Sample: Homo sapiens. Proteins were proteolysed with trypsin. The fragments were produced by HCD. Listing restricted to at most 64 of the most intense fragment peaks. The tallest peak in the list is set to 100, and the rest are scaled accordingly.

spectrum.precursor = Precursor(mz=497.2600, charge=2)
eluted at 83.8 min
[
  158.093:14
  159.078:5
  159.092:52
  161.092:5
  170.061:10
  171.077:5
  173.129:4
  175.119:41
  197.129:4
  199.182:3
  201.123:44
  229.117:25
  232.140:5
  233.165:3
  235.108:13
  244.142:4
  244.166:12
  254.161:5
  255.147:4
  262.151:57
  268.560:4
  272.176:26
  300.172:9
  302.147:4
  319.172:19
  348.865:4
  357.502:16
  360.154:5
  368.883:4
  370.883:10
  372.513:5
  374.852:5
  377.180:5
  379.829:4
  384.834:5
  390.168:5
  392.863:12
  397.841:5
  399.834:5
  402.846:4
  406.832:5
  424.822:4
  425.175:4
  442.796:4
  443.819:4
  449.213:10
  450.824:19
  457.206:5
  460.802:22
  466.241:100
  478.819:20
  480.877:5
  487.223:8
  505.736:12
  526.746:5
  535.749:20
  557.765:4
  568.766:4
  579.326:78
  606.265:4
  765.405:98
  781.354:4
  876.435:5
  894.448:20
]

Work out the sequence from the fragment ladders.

Precursor (2+) at m/z 497.2600: neutral mass 992.505 Da.

y series, read from the C-terminus, beginning at water plus a proton (19.018):
y1 175.119: +156.101 = R
y2 232.140: +57.021 = G
y3 319.172: +87.032 = S
y4 466.241: +147.069 = F
y5 579.326: +113.085 = L/I
y6 765.405: +186.079 = W
y7 894.448: +129.043 = E
From the final y ion to the full peptide (MH+): 99.06 = V

Sequence matched: VEWIFSGR (theoretical mass 992.508 Da). Caveat: nothing in these steps tells L from I.

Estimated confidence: 99%
Explained peaks: y1-NH3 (158.093); immonium W (159.092); y1 (175.119); a2 (201.123); b2 (229.117); y2 (232.140); internal FS (235.108); internal WI-CO (272.176); internal WI (300.172); y3-NH3 (302.147); y3 (319.172); y4-NH3 (449.213); y4 (466.241); y5 (579.326); y6 (765.405); y7-H2O (876.435); y7 (894.448)